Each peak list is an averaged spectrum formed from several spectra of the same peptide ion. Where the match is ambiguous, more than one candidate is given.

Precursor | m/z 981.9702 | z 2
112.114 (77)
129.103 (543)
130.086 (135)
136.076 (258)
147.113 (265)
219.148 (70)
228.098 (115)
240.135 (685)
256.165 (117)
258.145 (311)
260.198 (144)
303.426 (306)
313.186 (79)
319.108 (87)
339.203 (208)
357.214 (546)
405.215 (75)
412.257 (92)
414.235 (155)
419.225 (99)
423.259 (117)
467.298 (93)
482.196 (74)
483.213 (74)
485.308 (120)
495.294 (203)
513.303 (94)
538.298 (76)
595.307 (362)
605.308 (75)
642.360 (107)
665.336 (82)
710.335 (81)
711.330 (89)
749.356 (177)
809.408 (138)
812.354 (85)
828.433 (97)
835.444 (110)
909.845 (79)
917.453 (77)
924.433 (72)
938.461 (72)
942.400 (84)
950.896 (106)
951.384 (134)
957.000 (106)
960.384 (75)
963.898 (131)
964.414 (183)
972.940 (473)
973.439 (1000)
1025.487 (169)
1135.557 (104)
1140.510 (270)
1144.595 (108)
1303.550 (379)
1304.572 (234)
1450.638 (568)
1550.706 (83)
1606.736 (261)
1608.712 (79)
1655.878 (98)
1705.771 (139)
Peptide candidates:
- EKVGVFYDTDVDGDYLK: 99%
Modified residues: none; Elemental formula: C89H131N19O31; Share of listed intensity explained: 58%; Bond coverage: 15 of 16; Order not fixed by the main ion series: G13-D14
What each peak is: y1-H2O at 129.10, y1-NH3 at 130.09, imm. Y at 136.08, y1 at 147.11, b2-H2O at 240.14, int VGV at 256.17, b2 at 258.15, y2 at 260.20, b3-H2O at 339.20, b3 at 357.21, b4 at 414.24, y3 at 423.26, a5 at 485.31, b5-H2O at 495.29, b5 at 513.30, y5 at 595.31, b6-H2O at 642.36, y6 at 710.34, y7 at 809.41, y16++ at 917.45, y8 at 924.43, b8 at 938.46, y9 at 1025.49, y10 at 1140.51, y11 at 1303.55, y11 M+1 at 1304.57, y12 at 1450.64, y14 at 1606.74, y15 at 1705.77

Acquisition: Biological source: Escherichia coli. Fragmented by HCD.